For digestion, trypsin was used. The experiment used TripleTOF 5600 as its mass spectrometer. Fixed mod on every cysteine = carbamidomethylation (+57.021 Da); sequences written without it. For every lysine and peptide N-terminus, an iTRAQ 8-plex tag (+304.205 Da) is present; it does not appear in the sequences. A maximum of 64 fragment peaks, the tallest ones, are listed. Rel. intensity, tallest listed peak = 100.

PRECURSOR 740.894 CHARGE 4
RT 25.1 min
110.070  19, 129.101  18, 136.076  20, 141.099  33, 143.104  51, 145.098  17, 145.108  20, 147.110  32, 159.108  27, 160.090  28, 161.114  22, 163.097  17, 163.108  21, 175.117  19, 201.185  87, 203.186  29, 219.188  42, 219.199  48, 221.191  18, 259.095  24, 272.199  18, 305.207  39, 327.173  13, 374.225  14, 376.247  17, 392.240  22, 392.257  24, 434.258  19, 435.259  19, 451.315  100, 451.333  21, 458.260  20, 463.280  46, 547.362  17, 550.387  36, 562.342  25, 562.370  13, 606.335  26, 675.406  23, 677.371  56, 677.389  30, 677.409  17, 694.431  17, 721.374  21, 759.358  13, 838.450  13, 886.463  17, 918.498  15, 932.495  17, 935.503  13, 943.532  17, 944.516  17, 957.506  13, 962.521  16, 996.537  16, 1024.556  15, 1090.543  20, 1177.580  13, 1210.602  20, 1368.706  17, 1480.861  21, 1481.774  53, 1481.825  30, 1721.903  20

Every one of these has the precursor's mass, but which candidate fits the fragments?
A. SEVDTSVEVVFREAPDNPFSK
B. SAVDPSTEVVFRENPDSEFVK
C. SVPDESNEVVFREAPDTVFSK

Candidate B: SAVDPSTEVVFRENPDSEFVK. The b and y ions that match come to 2 for A, 10 for B and 2 for C.

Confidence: 0.99
Fragment ions: {"y(1)": 451.315, "y(2)": 550.387, "y(9)": 1368.706, "y(13)^2": 935.503, "b(1)": 392.240, "b(2)": 463.280, "b(3)": 562.342, "b(4)": 677.371, "b(7)": 962.521, "b(13)": 1721.903, "b(7)-H2O": 944.516}